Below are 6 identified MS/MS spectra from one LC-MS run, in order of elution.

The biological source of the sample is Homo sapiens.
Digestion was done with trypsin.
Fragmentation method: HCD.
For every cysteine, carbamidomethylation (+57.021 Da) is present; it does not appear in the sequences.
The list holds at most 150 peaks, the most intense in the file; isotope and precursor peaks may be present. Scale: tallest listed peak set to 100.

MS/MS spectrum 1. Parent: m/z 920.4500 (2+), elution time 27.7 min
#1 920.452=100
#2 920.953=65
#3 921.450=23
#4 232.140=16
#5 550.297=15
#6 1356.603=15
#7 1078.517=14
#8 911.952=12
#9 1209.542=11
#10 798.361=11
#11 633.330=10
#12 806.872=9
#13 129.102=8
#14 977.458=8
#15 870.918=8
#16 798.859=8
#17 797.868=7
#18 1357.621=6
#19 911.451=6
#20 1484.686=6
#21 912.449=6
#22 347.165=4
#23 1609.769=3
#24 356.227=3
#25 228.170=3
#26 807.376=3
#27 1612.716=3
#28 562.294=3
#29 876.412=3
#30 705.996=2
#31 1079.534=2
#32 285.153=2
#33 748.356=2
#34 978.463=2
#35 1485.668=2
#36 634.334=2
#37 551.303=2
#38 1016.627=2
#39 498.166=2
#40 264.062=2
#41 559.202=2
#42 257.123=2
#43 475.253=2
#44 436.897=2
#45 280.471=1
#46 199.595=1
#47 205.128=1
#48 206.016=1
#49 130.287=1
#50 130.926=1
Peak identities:
| m/z | ion |
|---|---|
| 228.17 | b2 |
| 232.14 | y2 |
| 257.12 | internal-QQ |
| 347.17 | y3 |
| 356.23 | b3 |
| 475.25 | y4 |
| 562.29 | y5 |
| 633.33 | y6 |
| 634.33 | y6 iso1 |
| 748.36 | y7 |
| 797.87 | y14-H2O++ |
| 798.36 | y14-NH3++ |
| 798.86 | y14-NH3++ iso1 |
| 806.87 | y14++ |
| 807.38 | y14++ iso1 |
| 870.92 | y15++ |
| 876.41 | y8 |
| 911.45 | p-H2O++ |
| 911.95 | p-NH3++ |
| 912.45 | p-NH3++ iso1 |
| 920.45 | p++ |
| 920.95 | p++ iso1 |
| 921.45 | p++ iso2 |
| 977.46 | y9 |
| 978.46 | y9 iso1 |
| 1078.52 | y10 |
| 1209.54 | y11 |
| 1356.60 | y12 |
| 1484.69 | y13 |
| 1612.72 | y14 |
Likeliest peptide: VKQQFMTTQDASKDGR
Reliability: 99%
Competing matches: none in contention
Chemical formula: C76H126N24O27S
Theoretical neutral mass: 1838.8945 Da
Cleavages seen: 14 of 15
Taxon: Homo sapiens

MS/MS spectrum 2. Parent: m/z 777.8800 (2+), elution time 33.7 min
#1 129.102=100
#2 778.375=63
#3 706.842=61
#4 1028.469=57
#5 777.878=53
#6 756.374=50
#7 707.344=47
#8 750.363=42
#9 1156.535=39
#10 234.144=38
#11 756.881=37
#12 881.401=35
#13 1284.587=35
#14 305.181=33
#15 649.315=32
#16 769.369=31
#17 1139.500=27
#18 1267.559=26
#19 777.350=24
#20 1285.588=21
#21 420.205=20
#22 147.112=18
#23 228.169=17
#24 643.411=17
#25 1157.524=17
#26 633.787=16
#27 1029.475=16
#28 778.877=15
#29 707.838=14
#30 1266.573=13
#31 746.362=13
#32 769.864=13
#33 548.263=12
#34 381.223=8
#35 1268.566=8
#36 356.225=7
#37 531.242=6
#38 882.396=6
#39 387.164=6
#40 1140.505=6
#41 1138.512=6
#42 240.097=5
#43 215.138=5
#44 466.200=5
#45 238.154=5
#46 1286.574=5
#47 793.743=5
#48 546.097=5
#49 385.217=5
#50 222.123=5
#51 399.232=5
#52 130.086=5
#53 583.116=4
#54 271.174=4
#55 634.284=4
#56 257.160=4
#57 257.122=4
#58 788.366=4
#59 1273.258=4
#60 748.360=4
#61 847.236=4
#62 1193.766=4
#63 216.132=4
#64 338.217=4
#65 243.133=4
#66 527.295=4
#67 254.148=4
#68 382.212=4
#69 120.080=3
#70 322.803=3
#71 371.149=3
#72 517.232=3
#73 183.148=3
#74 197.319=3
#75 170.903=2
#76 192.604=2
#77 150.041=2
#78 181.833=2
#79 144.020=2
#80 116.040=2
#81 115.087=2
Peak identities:
| m/z | ion |
|---|---|
| 115.09 | a1 |
| 120.08 | imm F |
| 129.10 | y1-H2O |
| 130.09 | y1-NH3 |
| 147.11 | y1 |
| 216.13 | y2-H2O |
| 234.14 | y2 |
| 254.15 | b2-NH3 |
| 257.12 | internal-QQ |
| 257.16 | internal-KQ |
| 271.17 | b2 |
| 305.18 | y3 |
| 381.22 | b3-H2O |
| 382.21 | b3-NH3 |
| 385.22 | internal-KQQ |
| 399.23 | b3 |
| 420.21 | y4 |
| 527.30 | b4 |
| 531.24 | y5-NH3 |
| 548.26 | y5 |
| 633.79 | y11-H2O++ |
| 634.28 | y11-H2O++ iso1 |
| 649.32 | y6 |
| 706.84 | y12++ |
| 707.34 | y12++ iso1 |
| 750.36 | y7 |
| 769.37 | p-NH3++ |
| 769.86 | p-NH3++ iso1 |
| 777.88 | p++ |
| 778.38 | p++ iso1 |
| 778.88 | p++ iso2 |
| 788.37 | b6-NH3 |
| 881.40 | y8 |
| 882.40 | y8 iso1 |
| 1028.47 | y9 |
| 1029.48 | y9 iso1 |
| 1138.51 | y10-H2O |
| 1139.50 | y10-NH3 |
| 1140.51 | y10-NH3 iso1 |
| 1156.54 | y10 |
| 1266.57 | y11-H2O |
| 1267.56 | y11-NH3 |
| 1268.57 | y11-NH3 iso1 |
| 1284.59 | y11 |
| 1285.59 | y11 iso1 |
Likeliest peptide: [Carbamyl]-VKQQFMTTQDASK
Reliability: 99%
Competing matches: none in contention
Chemical formula: C65H107N19O23S
Theoretical neutral mass: 1553.7508 Da
Cleavages seen: 12 of 12
Taxon: Homo sapiens

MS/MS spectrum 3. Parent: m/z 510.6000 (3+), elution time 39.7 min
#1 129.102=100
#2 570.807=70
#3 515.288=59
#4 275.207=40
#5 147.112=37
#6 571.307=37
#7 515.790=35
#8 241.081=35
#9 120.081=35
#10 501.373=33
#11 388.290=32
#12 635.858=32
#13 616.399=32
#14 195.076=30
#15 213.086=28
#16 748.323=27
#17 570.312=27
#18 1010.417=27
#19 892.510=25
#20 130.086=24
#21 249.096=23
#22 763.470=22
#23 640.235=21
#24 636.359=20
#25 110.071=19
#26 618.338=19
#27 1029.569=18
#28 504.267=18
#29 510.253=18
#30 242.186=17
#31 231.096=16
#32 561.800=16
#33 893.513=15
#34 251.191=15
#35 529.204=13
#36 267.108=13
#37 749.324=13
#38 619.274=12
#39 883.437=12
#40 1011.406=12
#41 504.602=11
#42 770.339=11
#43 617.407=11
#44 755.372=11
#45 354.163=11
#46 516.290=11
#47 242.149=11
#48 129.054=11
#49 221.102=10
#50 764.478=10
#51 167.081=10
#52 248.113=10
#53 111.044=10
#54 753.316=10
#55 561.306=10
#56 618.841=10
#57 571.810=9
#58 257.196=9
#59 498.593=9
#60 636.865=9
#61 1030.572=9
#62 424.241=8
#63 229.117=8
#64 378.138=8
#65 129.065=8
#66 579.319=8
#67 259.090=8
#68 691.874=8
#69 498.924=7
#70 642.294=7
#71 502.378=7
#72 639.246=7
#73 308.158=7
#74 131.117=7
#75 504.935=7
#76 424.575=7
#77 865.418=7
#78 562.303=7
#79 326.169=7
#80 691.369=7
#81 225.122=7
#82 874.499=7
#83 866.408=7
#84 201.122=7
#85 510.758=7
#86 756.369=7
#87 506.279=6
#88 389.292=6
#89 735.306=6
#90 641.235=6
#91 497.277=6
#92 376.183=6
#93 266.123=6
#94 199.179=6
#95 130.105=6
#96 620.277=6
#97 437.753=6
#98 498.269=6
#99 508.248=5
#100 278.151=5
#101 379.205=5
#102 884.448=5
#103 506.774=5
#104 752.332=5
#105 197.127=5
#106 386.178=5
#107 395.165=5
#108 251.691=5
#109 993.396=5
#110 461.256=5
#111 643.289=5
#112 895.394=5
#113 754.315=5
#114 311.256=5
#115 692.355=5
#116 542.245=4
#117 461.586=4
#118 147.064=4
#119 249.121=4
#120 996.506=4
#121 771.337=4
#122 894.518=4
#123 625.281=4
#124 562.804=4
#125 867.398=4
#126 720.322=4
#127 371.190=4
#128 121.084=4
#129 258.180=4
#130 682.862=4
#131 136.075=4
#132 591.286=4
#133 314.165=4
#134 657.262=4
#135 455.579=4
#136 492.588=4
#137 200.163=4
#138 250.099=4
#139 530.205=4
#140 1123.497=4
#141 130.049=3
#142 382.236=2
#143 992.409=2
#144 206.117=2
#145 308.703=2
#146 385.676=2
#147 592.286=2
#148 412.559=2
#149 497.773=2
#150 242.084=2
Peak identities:
| m/z | ion |
|---|---|
| 110.07 | imm H |
| 120.08 | imm F |
| 121.08 | imm F iso1 |
| 129.10 | y1-H2O |
| 130.09 | y1-NH3 |
| 130.11 | y1-H2O iso1 |
| 147.11 | y1 |
| 201.12 | internal-DL-CO |
| 229.12 | internal-DL |
| 231.10 | a2 |
| 241.08 | b2-H2O |
| 242.08 | b2-H2O iso1 |
| 242.15 | internal-LQ |
| 242.19 | internal-LK |
| 249.10 | internal-HE-H2O |
| 250.10 | internal-HE-H2O iso1 |
| 251.19 | y4++ |
| 251.69 | y4++ iso1 |
| 257.20 | y2-H2O |
| 258.18 | y2-NH3 |
| 259.09 | b2 |
| 266.12 | internal-QH |
| 267.11 | internal-HE |
| 275.21 | y2 |
| 308.70 | y5++ |
| 354.16 | b3-H2O |
| 371.19 | internal-ELQ |
| 376.18 | internal-FDL |
| 379.21 | internal-LQH |
| 382.24 | y6++ |
| 388.29 | y3 |
| 389.29 | y3 iso1 |
| 395.17 | internal-QHE |
| 424.24 | y10+++ |
| 424.58 | y10+++ iso1 |
| 437.75 | y7-H2O++ |
| 501.37 | y4 |
| 502.38 | y4 iso1 |
| 504.27 | p-H2O+++ |
| 504.60 | p-H2O+++ iso1 |
| 504.94 | p-H2O+++ iso2 |
| 506.28 | y8-H2O++ |
| 506.77 | y8-NH3++ |
| 508.25 | internal-ELQH |
| 515.29 | y8++ |
| 515.79 | y8++ iso1 |
| 516.29 | y8++ iso2 |
| 529.20 | internal-HEFD |
| 530.21 | internal-HEFD iso1 |
| 570.31 | y9-H2O++ |
| 570.81 | y9-NH3++ |
| 571.31 | y9-NH3++ iso1 |
| 571.81 | y9-NH3++ iso2 |
| 579.32 | y9++ |
| 616.40 | y5 |
| 617.41 | y5 iso1 |
| 635.86 | y10++ |
| 636.36 | y10++ iso1 |
| 636.87 | y10++ iso2 |
| 691.37 | y11-H2O++ |
| 691.87 | y11-NH3++ |
| 748.32 | b6-H2O |
| 749.32 | b6-H2O iso1 |
| 763.47 | y6 |
| 764.48 | y6 iso1 |
| 874.50 | y7-H2O |
| 892.51 | y7 |
| 893.51 | y7 iso1 |
| 894.52 | y7 iso2 |
| 895.39 | b7-H2O |
| 1010.42 | b8-H2O |
| 1011.41 | b8-NH3 |
| 1029.57 | y8 |
| 1030.57 | y8 iso1 |
| 1123.50 | b9-H2O |
Likeliest peptide: EELQHEFDLLKK at M+1
Reliability: 90%
Competing matches: none in contention
Chemical formula: C69H109N17O22
Theoretical neutral mass: 1527.7933 Da
Cleavages seen: 10 of 11
Taxon: Homo sapiens

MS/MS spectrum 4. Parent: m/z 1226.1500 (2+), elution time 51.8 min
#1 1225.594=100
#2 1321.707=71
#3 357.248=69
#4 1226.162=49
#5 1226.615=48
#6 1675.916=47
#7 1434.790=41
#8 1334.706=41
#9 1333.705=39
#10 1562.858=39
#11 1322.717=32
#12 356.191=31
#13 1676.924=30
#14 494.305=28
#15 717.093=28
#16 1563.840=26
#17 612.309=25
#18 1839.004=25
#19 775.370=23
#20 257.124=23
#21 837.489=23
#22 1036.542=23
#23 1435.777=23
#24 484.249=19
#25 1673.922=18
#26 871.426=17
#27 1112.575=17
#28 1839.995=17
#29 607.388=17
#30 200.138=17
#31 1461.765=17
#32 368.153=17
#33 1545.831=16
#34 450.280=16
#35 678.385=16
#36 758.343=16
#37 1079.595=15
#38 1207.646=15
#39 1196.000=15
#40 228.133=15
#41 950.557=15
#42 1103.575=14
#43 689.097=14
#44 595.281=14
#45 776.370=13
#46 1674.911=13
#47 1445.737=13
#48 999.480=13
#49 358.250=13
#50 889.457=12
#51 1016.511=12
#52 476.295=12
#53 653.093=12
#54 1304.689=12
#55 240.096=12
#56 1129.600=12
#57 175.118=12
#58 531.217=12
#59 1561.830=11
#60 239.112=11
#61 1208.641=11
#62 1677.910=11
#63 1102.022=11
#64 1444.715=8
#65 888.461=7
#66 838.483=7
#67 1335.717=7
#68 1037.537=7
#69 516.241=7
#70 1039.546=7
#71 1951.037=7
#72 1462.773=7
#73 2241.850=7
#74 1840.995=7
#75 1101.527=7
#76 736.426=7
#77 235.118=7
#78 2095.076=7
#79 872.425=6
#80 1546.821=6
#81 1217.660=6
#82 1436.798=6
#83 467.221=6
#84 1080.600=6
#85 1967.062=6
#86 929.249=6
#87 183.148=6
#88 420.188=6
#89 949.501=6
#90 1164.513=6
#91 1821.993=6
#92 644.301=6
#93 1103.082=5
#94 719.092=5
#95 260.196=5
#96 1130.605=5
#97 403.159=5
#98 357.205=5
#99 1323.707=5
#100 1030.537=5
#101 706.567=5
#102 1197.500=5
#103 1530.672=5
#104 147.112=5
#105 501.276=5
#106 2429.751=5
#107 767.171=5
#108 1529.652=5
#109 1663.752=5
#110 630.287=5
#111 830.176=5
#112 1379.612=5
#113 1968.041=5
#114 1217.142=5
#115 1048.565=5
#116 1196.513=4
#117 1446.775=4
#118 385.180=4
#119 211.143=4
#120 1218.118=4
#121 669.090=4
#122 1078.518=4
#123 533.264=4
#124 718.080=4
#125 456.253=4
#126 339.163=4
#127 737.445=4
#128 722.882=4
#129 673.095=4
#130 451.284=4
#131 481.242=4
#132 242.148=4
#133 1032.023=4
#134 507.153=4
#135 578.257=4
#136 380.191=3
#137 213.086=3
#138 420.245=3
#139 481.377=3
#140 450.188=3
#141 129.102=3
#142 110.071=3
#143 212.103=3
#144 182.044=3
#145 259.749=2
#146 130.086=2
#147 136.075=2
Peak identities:
| m/z | ion |
|---|---|
| 110.07 | imm H |
| 129.10 | y1-H2O |
| 130.09 | y1-NH3 |
| 136.08 | imm Y |
| 147.11 | y1 |
| 183.15 | internal-PL-CO |
| 200.14 | a2 |
| 211.14 | internal-PL |
| 228.13 | b2 |
| 235.12 | internal-HP |
| 242.15 | internal-LQ |
| 257.12 | internal-QQ |
| 260.20 | y2 |
| 339.16 | b3-NH3 |
| 356.19 | b3 |
| 357.25 | y3 |
| 358.25 | y3 iso1 |
| 380.19 | internal-ELH |
| 385.18 | internal-QQQ |
| 420.19 | internal-QQY |
| 456.25 | a4 |
| 467.22 | b4-NH3 |
| 476.30 | y4-H2O |
| 481.24 | internal-TELH |
| 484.25 | b4 |
| 494.31 | y4 |
| 595.28 | b5-NH3 |
| 607.39 | y5 |
| 612.31 | b5 |
| 736.43 | y6 |
| 758.34 | b6-NH3 |
| 775.37 | b6 |
| 776.37 | b6 iso1 |
| 837.49 | y7 |
| 871.43 | b7-NH3 |
| 872.43 | b7-NH3 iso1 |
| 888.46 | b7 |
| 889.46 | b7 iso1 |
| 950.56 | y8 |
| 999.48 | b8-NH3 |
| 1016.51 | b8 |
| 1039.55 | y17-NH3++ |
| 1079.60 | y9 |
| 1080.60 | y9 iso1 |
| 1103.08 | y18-H2O++ |
| 1103.58 | y18-NH3++ |
| 1112.58 | b9-NH3 |
| 1129.60 | b9 |
| 1130.61 | b9 iso1 |
| 1207.65 | y10 |
| 1208.64 | y10 iso1 |
| 1217.14 | p-NH3++ |
| 1304.69 | y11-NH3 |
| 1321.71 | y11 |
| 1322.72 | y11 iso1 |
| 1434.79 | y12 |
| 1545.83 | y13-NH3 |
| 1546.82 | y13-NH3 iso1 |
| 1562.86 | y13 |
| 1675.92 | y14 |
| 1676.92 | y14 iso1 |
| 1821.99 | y15-NH3 |
| 1839.00 | y15 |
| 1840.00 | y15 iso1 |
| 1841.00 | y15 iso2 |
| 1967.06 | y16 |
| 2095.08 | y17 |
Likeliest peptide: NLQQQYLQINQEITELHPLK at M+1
Reliability: 90%
Competing matches: none in contention
Chemical formula: C109H176N30O34
Theoretical neutral mass: 2449.2965 Da
Cleavages seen: 18 of 19
Taxon: Homo sapiens

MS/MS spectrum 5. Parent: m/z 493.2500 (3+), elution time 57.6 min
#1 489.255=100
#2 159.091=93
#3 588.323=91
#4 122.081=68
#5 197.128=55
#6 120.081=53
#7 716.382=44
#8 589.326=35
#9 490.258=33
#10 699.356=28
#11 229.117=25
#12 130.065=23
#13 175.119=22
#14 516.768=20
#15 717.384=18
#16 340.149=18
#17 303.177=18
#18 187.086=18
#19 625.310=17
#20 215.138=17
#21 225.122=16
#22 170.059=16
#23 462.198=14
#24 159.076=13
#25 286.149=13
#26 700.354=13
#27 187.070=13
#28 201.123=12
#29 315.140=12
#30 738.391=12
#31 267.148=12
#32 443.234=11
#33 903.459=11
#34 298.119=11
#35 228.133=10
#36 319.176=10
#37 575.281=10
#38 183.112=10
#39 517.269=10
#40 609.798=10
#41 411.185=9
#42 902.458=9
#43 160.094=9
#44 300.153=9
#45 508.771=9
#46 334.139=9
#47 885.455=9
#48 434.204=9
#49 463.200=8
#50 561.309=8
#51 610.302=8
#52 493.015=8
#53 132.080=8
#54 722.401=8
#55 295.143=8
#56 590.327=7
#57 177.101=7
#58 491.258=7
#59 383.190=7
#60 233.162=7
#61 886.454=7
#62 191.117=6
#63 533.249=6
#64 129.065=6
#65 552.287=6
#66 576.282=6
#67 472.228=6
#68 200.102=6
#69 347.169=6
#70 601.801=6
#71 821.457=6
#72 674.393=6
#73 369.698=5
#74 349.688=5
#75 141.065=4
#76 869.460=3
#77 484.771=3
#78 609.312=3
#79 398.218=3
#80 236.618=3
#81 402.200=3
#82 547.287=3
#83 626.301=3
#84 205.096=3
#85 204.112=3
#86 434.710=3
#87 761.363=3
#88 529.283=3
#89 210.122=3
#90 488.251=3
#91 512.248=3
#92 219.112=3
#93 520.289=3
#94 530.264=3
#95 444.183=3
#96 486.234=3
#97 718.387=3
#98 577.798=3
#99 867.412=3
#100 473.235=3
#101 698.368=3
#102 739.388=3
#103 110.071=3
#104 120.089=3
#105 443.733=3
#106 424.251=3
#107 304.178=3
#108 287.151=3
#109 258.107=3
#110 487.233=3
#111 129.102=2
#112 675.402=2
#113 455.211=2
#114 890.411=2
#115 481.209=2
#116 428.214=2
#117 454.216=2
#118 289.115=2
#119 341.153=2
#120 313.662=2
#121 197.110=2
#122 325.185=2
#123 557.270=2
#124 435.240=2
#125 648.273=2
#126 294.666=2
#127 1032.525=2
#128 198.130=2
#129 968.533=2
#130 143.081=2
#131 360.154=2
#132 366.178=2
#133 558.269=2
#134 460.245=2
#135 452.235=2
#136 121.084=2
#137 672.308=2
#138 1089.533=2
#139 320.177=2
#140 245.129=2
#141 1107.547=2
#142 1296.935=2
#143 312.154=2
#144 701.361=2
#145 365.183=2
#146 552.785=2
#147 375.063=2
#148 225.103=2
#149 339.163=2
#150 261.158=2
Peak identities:
| m/z | ion |
|---|---|
| 120.08 | imm F |
| 121.08 | imm F iso1 |
| 129.07 | internal-AG |
| 143.08 | internal-AA |
| 159.08 | internal-DA-CO |
| 159.09 | imm W |
| 160.09 | imm W iso1 |
| 175.12 | y1 |
| 177.10 | internal-GF-CO |
| 187.07 | internal-DA |
| 200.10 | internal-AAG |
| 201.12 | a2 |
| 205.10 | internal-GF |
| 228.13 | internal-QV |
| 229.12 | b2 |
| 236.62 | y3-NH3++ |
| 245.13 | y3++ |
| 258.11 | internal-DAA |
| 286.15 | y2-NH3 |
| 287.15 | y2-NH3 iso1 |
| 294.67 | y4++ |
| 300.15 | b3 |
| 303.18 | y2 |
| 304.18 | y2 iso1 |
| 347.17 | internal-AAGF |
| 428.21 | b5 |
| 472.23 | y3-NH3 |
| 473.24 | y3-NH3 iso1 |
| 489.26 | y3 |
| 490.26 | y3 iso1 |
| 491.26 | y3 iso2 |
| 547.29 | a6 |
| 557.27 | b6-H2O |
| 558.27 | b6-H2O iso1 |
| 575.28 | b6 |
| 576.28 | b6 iso1 |
| 588.32 | y4 |
| 589.33 | y4 iso1 |
| 590.33 | y4 iso2 |
| 699.36 | y5-NH3 |
| 700.35 | y5-NH3 iso1 |
| 701.36 | y5-NH3 iso2 |
| 716.38 | y5 |
| 717.38 | y5 iso1 |
| 718.39 | y5 iso2 |
| 761.36 | b7 |
| 902.46 | y6 |
| 903.46 | y6 iso1 |
| 1089.53 | y8-NH3 |
Likeliest peptide: LDAAGFWQVWQR at M+1
Reliability: 90%
Competing matches: none in contention
Chemical formula: C70H97N19O17
Theoretical neutral mass: 1475.7310 Da
Cleavages seen: 9 of 11
Taxon: Homo sapiens

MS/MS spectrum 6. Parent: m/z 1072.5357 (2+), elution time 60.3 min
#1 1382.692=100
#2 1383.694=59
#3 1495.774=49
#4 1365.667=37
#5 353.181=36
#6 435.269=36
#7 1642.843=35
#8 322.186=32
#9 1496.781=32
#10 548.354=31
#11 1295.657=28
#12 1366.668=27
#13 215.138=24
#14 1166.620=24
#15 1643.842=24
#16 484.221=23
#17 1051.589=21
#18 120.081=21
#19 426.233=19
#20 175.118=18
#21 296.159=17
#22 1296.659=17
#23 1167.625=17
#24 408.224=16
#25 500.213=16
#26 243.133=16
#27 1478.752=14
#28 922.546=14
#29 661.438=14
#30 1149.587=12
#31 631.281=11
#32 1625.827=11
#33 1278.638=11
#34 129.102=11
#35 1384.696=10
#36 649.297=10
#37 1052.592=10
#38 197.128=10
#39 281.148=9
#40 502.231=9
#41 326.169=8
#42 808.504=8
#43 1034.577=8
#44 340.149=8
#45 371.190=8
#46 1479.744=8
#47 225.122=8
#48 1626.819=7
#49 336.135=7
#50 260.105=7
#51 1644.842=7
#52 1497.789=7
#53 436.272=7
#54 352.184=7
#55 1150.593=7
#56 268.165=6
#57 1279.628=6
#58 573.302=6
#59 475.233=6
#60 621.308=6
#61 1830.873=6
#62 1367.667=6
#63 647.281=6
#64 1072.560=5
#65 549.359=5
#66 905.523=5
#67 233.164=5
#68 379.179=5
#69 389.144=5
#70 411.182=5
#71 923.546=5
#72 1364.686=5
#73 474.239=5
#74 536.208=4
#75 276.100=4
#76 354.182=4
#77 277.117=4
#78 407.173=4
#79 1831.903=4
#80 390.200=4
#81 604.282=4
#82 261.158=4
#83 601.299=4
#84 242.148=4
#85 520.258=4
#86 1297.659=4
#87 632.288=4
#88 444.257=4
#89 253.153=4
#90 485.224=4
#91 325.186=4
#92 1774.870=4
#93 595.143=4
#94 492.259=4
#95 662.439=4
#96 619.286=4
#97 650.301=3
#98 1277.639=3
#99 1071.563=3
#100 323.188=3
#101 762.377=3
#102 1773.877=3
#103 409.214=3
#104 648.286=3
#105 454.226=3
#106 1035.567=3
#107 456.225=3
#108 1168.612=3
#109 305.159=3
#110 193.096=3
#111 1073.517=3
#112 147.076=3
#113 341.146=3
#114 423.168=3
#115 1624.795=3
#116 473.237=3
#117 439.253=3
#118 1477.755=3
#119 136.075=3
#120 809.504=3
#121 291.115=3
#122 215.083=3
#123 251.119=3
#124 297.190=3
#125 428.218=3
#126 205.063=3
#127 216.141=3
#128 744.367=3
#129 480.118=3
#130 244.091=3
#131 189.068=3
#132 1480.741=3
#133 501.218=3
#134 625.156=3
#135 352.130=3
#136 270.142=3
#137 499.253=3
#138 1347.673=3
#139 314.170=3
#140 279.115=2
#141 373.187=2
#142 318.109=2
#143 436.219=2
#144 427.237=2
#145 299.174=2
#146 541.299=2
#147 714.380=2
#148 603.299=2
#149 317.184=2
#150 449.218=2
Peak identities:
| m/z | ion |
|---|---|
| 120.08 | imm F |
| 175.12 | y1 |
| 189.07 | internal-GM |
| 215.14 | a2 |
| 216.14 | a2 iso1 |
| 225.12 | b2-H2O |
| 233.16 | internal-FL-CO |
| 242.15 | internal-LAG |
| 243.13 | b2 |
| 244.09 | internal-EN |
| 251.12 | internal-MF-CO |
| 260.11 | internal-AGM |
| 261.16 | internal-FL |
| 279.12 | internal-MF |
| 296.16 | b3-H2O |
| 305.16 | y2-NH3 |
| 314.17 | b3 |
| 322.19 | y2 |
| 323.19 | y2 iso1 |
| 336.14 | internal-GMF |
| 353.18 | b4-H2O |
| 354.18 | b4-H2O iso1 |
| 371.19 | b4 |
| 373.19 | internal-LAGM |
| 407.17 | internal-AGMF |
| 435.27 | y3 |
| 436.27 | y3 iso1 |
| 449.22 | internal-GMFL |
| 474.24 | a5 |
| 484.22 | b5-H2O |
| 485.22 | b5-H2O iso1 |
| 502.23 | b5 |
| 548.35 | y4 |
| 549.36 | y4 iso1 |
| 621.31 | a6 |
| 649.30 | b6 |
| 650.30 | b6 iso1 |
| 661.44 | y5 |
| 662.44 | y5 iso1 |
| 744.37 | b7-H2O |
| 762.38 | b7 |
| 808.50 | y6 |
| 809.50 | y6 iso1 |
| 905.52 | y7-NH3 |
| 922.55 | y7 |
| 923.55 | y7 iso1 |
| 1051.59 | y8 |
| 1052.59 | y8 iso1 |
| 1149.59 | y9-NH3 |
| 1150.59 | y9-NH3 iso1 |
| 1166.62 | y9 |
| 1167.63 | y9 iso1 |
| 1277.64 | y10-H2O |
| 1278.64 | y10-NH3 |
| 1295.66 | y10 |
| 1296.66 | y10 iso1 |
| 1297.66 | y10 iso2 |
| 1364.69 | y11-H2O |
| 1365.67 | y11-NH3 |
| 1366.67 | y11-NH3 iso1 |
| 1367.67 | y11-NH3 iso2 |
| 1382.69 | y11 |
| 1383.69 | y11 iso1 |
| 1384.70 | y11 iso2 |
| 1477.76 | y12-H2O |
| 1478.75 | y12-NH3 |
| 1479.74 | y12-NH3 iso1 |
| 1480.74 | y12-NH3 iso2 |
| 1495.77 | y12 |
| 1496.78 | y12 iso1 |
| 1497.79 | y12 iso2 |
| 1625.83 | y13-NH3 |
| 1626.82 | y13-NH3 iso1 |
| 1642.84 | y13 |
| 1643.84 | y13 iso1 |
| 1644.84 | y13 iso2 |
| 1773.88 | y14 |
| 1774.87 | y14 iso1 |
Likeliest peptide: ELAGMFLSEDENFLLLFR
Reliability: 99%
Competing matches: none in contention
Chemical formula: C99H150N22O29S
Theoretical neutral mass: 2143.0660 Da
Cleavages seen: 16 of 17
Taxon: Homo sapiens